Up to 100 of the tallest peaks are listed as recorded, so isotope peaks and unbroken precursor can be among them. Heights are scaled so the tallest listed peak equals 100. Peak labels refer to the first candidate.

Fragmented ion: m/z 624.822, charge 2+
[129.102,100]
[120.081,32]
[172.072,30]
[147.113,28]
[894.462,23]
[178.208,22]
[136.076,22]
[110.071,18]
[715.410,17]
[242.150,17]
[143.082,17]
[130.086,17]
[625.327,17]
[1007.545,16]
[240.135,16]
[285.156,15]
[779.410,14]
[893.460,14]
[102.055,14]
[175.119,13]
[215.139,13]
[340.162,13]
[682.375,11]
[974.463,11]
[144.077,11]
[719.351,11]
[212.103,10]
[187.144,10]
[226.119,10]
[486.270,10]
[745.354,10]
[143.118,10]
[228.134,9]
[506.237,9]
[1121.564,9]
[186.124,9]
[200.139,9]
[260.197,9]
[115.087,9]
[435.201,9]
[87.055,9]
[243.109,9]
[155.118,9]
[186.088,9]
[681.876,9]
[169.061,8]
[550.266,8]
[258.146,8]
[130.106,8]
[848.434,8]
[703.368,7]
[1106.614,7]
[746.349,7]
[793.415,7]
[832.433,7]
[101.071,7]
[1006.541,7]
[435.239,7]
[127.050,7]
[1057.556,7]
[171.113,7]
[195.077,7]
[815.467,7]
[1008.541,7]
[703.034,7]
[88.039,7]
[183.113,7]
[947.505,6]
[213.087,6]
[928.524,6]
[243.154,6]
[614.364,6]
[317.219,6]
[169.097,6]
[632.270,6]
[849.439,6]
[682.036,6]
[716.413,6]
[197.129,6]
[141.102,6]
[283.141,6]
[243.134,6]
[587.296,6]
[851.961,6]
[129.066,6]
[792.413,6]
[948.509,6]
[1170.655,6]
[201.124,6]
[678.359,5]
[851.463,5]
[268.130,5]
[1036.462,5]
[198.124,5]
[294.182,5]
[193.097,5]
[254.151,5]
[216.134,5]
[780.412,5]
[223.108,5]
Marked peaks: no assignments
Proposed peptide: no confident match
Neutral mass: 1247.629 Da

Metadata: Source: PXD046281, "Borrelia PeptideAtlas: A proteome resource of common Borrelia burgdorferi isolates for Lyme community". Taxon: Borreliella burgdorferi. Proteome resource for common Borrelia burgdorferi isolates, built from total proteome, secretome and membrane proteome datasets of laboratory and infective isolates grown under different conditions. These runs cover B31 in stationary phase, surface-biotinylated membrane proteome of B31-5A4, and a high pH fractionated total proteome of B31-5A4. Sample conditions: run type: fraction series; strain: B31-5A4; extract: total proteome, high pH reversed-phase fractionation; fraction: fraction 12.